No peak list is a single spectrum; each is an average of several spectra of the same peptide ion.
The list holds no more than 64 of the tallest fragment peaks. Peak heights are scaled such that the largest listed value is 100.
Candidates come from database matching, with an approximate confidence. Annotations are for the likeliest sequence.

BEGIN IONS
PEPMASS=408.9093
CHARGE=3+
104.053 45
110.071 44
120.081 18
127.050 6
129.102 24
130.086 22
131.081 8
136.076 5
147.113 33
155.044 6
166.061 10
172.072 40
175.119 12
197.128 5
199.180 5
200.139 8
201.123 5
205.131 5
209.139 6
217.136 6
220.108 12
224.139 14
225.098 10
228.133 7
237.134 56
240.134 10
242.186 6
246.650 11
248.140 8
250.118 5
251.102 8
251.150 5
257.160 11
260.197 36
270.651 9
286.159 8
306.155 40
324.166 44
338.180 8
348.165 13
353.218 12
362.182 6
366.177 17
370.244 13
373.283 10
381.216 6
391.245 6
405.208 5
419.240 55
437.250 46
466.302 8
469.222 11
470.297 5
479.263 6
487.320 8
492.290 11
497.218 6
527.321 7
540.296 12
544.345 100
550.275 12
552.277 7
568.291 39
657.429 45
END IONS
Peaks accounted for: 147.113 [y1] | 260.197 [y2] | 373.283 [y3] | 487.320 [y4] | 544.345 [y5] | 657.429 [y6] | 237.134 [b2] | 324.166 [b3] | 437.250 [b4] | 568.291 [b5] | 129.102 [y1-H2O] | 130.086 [y1-NH3] | 242.186 [y2-H2O] | 470.297 [y4-NH3] | 527.321 [y5-NH3] | 306.155 [b3-H2O] | 419.240 [b4-H2O] | 550.275 [b5-H2O] | 209.139 [a2] | 540.296 [a5] | 172.072 [GN internal] | 200.139 [NL-CO internal] | 201.123 [SL internal] | 225.098 [HS internal] | 228.133 [NL internal] | 338.180 [HSL internal] | 469.222 [HSLM internal] | 104.053 [immonium M] | 110.071 [immonium H]
Sequences that fit:
1. VHSLMLGNLLK 0.99
Elemental formula: C55H97N15O14S; Calculated monoisotopic mass: 1223.7060 Da; Protein match: Sorbitol-6-phosphate 2-dehydrogenase (srlD, P05707); Location: 179-189; Organism: Escherichia coli

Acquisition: The sample under study is from Escherichia coli. Fragmentation: HCD.